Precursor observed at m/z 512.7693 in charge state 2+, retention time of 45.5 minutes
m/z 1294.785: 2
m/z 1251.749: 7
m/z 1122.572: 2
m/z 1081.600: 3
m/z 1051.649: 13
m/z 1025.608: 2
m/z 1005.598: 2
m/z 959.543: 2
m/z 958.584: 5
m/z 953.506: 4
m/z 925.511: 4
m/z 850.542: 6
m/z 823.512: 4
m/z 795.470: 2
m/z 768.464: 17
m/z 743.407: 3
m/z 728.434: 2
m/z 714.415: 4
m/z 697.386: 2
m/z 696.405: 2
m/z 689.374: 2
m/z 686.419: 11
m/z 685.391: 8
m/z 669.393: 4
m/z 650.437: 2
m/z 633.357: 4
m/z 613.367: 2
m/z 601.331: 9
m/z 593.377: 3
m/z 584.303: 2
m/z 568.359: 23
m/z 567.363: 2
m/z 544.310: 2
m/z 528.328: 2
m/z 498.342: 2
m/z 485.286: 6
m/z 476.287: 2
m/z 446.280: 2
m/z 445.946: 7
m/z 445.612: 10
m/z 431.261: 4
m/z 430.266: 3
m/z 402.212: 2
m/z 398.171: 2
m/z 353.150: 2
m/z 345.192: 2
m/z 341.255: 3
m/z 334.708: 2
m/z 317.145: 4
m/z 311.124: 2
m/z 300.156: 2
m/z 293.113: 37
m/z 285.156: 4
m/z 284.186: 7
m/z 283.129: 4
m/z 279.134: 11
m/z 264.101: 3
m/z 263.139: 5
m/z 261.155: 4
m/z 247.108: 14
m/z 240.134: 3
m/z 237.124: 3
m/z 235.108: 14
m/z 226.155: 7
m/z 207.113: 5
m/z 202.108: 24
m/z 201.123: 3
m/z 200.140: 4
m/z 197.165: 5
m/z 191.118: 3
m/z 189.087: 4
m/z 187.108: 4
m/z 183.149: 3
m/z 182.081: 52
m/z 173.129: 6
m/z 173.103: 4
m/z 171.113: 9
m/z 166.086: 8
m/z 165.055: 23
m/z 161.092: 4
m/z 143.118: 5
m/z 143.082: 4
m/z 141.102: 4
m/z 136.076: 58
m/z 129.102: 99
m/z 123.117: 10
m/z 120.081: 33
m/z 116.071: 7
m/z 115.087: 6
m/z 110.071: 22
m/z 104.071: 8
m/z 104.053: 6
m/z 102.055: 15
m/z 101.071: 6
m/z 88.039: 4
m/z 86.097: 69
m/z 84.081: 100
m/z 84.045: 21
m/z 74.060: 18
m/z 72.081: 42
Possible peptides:
#1 TSKINGIEY, 0.99
Formula: C45H73N11O16
Precursor error: +0.4 ppm
Matched intensity: 41%
Bonds covered: 6 of 8
Protein: Calpain-7 (CAPN7, Q9Y6W3)
Location: 215-223
Taxon: Homo sapiens
Precursor neutral mass: 1023.524 Da
Marked peaks:
182.081: y(1)
311.124: y(2)
189.087: b(2)
430.266: b(4)
544.310: b(5)
601.331: b(6)
714.415: b(7)
293.113: y(2)-H2O
300.156: b(3)-NH3
584.303: b(6)-NH3
696.405: b(7)-H2O
697.386: b(7)-NH3
74.060: a(1)
161.092: a(2)
686.419: a(7)
285.156: internal ING
84.045: immonium E-H2O
84.081: immonium K-NH3
86.097: immonium L/I
102.055: immonium E
136.076: immonium Y

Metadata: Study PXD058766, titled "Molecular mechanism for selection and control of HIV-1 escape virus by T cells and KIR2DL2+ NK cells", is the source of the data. Species in the dataset: Homo sapiens and Human immunodeficiency virus 1. Sample details: strain: CD4.221-C*12:02; material: B lymphoblastoid cells; treatment: HIV-1 NL4-3 PolV472A infection; genotype: virus Pol V472A mutant; time: 3 days post infection; extract: HLA class I peptides (W6/32 immunoprecipitation); fraction: even fraction pool. There was no protease digestion in this experiment. Spectra were acquired on Q Exactive HF.